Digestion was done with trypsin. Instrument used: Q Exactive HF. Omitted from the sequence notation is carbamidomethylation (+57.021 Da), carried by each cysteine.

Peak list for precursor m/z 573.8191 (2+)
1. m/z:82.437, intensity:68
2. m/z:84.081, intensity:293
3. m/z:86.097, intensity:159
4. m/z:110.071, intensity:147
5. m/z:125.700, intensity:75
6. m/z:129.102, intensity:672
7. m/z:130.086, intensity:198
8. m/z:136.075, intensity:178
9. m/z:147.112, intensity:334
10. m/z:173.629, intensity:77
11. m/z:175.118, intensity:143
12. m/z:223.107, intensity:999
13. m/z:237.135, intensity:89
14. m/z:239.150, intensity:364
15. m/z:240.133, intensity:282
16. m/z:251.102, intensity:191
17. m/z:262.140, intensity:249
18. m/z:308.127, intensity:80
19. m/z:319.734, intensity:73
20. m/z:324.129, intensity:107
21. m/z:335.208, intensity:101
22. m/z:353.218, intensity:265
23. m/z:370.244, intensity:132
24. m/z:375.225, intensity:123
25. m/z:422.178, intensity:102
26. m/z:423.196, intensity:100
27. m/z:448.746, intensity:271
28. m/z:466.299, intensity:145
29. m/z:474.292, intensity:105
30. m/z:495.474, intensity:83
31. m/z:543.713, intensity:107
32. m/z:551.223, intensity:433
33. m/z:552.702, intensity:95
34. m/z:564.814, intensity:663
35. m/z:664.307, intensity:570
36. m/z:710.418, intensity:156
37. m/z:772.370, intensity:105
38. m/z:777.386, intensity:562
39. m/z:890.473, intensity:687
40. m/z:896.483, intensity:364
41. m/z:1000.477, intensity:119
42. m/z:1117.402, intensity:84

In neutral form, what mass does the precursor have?
1145.624 Da, from (m/z − 1.00728) × 2.

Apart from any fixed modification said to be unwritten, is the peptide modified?
No, nothing to report.

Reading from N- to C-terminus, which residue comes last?
R, arginine.

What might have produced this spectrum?
QKLLIECSR - 0.99

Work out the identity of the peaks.
890.473 is y7, 564.814 is prec-H2O++, 664.307 is y5, 777.386 is y6, 551.223 is y4, 239.150 is b2-H2O, 84.081 is imm(K-NH3), 240.133 is b2-NH3, 353.218 is b3-NH3, 86.097 is imm(L/I), 466.299 is b4-NH3, 175.118 is y1, 370.244 is b3, 422.178 is y3
Likely interfering peptide: SYGEHVVLDK (2+), giving 147.112 is y1, 251.102 is b2, 262.140 is y2, 375.225 is y3, 474.292 is y4, 710.418 is y6, 896.483 is y8